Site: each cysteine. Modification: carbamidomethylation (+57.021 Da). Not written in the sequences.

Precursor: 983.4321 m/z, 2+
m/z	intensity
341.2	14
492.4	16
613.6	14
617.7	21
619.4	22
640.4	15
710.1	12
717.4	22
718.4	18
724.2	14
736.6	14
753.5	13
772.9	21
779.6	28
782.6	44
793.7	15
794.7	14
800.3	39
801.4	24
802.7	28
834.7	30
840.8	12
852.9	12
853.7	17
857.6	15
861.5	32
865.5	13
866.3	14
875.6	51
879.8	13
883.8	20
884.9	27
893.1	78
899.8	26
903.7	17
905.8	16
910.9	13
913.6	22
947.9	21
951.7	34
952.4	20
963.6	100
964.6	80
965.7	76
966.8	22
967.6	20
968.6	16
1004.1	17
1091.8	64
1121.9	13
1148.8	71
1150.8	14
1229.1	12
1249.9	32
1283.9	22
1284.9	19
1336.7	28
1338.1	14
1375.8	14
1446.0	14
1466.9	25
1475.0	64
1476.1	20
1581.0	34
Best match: DASINESTGKPQM[Oxidation]VM[Oxidation]YY, secure
Modifications: oxidation on M13 and oxidation on M15
Formula: C83H128N20O31S2
Share of listed intensity explained: 35%
Backbone bonds with an ion: 8 of 16
Precursor neutral mass: 1964.850 Da
Stretches of unproven order: D1-E6, P11-M13, M15-Y16
Peaks accounted for:
  963.6 y(7)+
  893.1 b(16)++
  1148.8 y(9)+
  1091.8 y(8)+
  1475.0 b(14)+
  875.6 b(9)+
  1249.9 y(10)+
  1336.7 y(11)+
  717.4 b(7)+
  1476.1 b(14)+ M+1
  492.4 y(3)+
  857.6 b(9)-H2O+
  613.6 b(6)-NH3+
  1375.8 b(13)+

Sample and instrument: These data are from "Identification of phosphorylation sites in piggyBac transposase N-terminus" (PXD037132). Sample: Homo sapiens. Mass spectrometer: LTQ Orbitrap Velos. Expect fragment mass errors of up to 0.5 m/z.